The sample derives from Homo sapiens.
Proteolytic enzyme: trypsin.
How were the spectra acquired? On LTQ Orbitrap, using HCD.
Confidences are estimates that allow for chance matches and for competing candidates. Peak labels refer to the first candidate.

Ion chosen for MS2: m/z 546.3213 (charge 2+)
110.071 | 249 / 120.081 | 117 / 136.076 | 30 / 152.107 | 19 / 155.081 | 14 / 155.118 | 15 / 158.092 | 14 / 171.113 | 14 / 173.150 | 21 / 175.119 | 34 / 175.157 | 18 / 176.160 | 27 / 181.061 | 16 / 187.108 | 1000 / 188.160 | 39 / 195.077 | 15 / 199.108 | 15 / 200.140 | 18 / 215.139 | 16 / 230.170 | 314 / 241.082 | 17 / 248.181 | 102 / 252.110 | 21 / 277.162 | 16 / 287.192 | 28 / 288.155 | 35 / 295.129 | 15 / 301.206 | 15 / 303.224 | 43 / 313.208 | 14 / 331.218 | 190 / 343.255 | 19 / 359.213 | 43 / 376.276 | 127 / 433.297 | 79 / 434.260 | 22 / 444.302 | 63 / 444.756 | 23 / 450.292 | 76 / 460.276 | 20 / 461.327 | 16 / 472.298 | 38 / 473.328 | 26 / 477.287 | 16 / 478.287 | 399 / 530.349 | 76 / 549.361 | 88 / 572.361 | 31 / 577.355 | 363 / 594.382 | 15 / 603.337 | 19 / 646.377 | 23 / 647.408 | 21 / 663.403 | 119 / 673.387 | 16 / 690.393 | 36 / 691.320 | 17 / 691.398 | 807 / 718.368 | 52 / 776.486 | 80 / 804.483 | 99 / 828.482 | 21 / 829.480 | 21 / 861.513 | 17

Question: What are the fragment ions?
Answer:
187.108 → y2
288.155 → y3
331.218 → b1
478.287 → b2
577.355 → b3
691.398 → b4
804.483 → b5
460.276 → b2-H2O
673.387 → b4-H2O
303.224 → a1
450.292 → a2
549.361 → a3
663.403 → a4
776.486 → a5
171.113 → int. TP-CO
199.108 → int. TP
215.139 → int. IT
120.081 → Imm-F
230.170 → cleaved tag

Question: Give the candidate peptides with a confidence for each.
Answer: {"(tmt)-TFVNITPA": "95%"}

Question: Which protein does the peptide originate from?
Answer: Profilin-1 (PFN1, P07737), residues 39 to 46.

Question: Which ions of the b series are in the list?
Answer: b1, b2, b3, b4 and b5.

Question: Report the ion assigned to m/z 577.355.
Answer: Ion: b3. m/z: 577.355. Corresponds to the first 3 residues (TFV), charge 1+.

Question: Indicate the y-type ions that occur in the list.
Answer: y2 and y3.